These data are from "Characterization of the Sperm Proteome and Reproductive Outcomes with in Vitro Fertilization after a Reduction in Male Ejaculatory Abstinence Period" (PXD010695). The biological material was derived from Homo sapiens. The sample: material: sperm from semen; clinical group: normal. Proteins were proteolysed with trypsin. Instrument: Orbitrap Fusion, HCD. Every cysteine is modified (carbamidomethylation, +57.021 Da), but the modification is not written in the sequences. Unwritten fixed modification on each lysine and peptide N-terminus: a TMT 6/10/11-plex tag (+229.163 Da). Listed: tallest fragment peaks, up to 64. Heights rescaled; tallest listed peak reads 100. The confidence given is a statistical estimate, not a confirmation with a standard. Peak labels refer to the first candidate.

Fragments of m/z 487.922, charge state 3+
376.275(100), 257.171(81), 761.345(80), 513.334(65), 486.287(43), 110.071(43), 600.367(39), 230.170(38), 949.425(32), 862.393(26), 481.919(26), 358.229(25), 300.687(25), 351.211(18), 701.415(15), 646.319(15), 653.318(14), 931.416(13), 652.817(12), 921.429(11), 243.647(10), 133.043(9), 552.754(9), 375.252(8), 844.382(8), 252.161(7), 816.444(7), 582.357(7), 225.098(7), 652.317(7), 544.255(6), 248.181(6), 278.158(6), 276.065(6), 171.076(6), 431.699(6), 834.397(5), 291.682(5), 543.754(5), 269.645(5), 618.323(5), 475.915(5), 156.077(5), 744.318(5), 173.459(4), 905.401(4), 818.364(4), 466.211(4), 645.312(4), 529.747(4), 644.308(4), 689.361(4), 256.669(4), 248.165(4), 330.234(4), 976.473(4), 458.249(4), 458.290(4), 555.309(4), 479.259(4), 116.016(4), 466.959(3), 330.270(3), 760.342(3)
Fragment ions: 376.275 -> y1, 513.334 -> y2, 257.171 -> y2^2, 600.367 -> y3, 300.687 -> y3^2, 701.415 -> y4, 351.211 -> y4^2, 816.444 -> y5, 976.473 -> y6, 358.229 -> b1, 486.287 -> b2, 646.319 -> b3, 761.345 -> b4, 862.393 -> b5, 949.425 -> b6, 582.357 -> y3-H2O, 291.682 -> y3-H2O^2, 544.255 -> y7-NH3^2, 744.318 -> b4-NH3, 844.382 -> b5-H2O, 931.416 -> b6-H2O, 330.234 -> a1, 458.290 -> a2, 618.323 -> a3, 834.397 -> a5, 921.429 -> a6, 481.919 -> parent-H2O^3, 225.098 -> internal SH, 276.065 -> internal CD, 110.071 -> immonium H, 133.043 -> immonium C(cam), 230.170 -> cleaved tag
Candidate peptides: {"QQCDTSHK": "99%"}
PTMs: only the fixed ones
Explained intensity: 81%
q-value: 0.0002
Protein: Acrosin-binding protein (ACRBP, Q8NEB7)
Species: Homo sapiens
Measured neutral mass: 1460.744 Da
Residues whose order the peaks leave open: none